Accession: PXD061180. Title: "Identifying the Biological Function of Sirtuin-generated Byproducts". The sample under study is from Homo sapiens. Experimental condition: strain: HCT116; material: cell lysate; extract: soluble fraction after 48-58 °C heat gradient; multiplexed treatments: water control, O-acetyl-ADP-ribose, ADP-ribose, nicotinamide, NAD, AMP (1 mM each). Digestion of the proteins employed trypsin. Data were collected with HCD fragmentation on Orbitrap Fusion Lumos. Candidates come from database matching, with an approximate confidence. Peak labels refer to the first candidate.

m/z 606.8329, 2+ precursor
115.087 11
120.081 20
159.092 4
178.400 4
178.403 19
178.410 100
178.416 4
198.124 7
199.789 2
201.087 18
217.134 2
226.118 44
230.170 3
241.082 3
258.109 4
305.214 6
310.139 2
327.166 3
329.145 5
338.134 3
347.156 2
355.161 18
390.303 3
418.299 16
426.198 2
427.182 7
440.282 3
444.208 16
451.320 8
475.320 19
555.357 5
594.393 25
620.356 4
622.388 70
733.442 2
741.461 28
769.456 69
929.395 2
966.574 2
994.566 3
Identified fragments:
120.081,immonium F
198.124,internal-PQ-CO
201.087,y_2-H2O+
226.118,internal-PQ
258.109,internal-QE
305.214,whole tag
329.145,y_3-H2O+
347.156,y_3+
355.161,internal-PQE
390.303,a_1+
418.299,b_1+
426.198,y_4-H2O+
427.182,y_4-NH3+
444.208,y_4+
475.320,b_2+
594.393,a_3+
622.388,b_3+
741.461,a_4+
769.456,b_4+
966.574,a_6+
994.566,b_6+
What it could be:
  (+304.21)-LGFFPQEA (almost certain, 99%)
Formula: C52[13C]7H86N10[15N]2O15 | Precursor mass error: +0.1 ppm | Matched intensity: 68% | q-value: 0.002 | Source protein: Guanine nucleotide exchange factor for Rab-3A (RAB3IL1, Q8TBN0) | Species: Homo sapiens | Measured neutral mass: 1211.651 Da